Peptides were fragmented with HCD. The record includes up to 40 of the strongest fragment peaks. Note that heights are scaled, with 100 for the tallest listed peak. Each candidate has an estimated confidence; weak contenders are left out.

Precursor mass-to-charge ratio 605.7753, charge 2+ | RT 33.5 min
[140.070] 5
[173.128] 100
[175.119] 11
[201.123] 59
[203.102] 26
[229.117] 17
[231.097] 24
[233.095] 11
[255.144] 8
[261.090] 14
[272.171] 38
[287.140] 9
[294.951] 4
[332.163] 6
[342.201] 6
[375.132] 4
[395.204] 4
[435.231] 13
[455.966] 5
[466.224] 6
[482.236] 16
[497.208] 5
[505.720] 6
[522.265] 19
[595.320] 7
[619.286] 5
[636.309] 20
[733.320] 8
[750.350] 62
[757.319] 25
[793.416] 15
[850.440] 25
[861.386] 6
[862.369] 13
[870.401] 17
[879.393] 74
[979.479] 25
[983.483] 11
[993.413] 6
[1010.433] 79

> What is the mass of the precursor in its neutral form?
1209.536 Da. Working: subtract the proton mass 1.00728 from the m/z, then multiply by 2.

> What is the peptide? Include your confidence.
1. SLMENNSYPR, 99%

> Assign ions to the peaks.
173.13  a2
175.12  y1
201.12  b2
233.10  internal ME-CO
255.14  y2-NH3
261.09  internal ME
272.17  y2
332.16  b3
375.13  internal MEN
435.23  y3
497.21  y8-NH3^2+
505.72  y8^2+
522.27  y4
619.29  y5-NH3
636.31  y5
733.32  y6-NH3
750.35  y6
861.39  y7-H2O
862.37  y7-NH3
879.39  y7
993.41  y8-NH3
1010.43  y8

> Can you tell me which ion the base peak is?
The ion a2 accounts for m/z 173.128: the first 2 residues (SL), charge 1+, minus CO.

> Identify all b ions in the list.
b2 and b3.

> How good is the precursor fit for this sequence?
Error in ppm: -7.2 (calculated m/z 605.7797).

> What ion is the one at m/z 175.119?
The peak at m/z 175.119 is assigned to y1, which represents the last residue (R), charge 1+.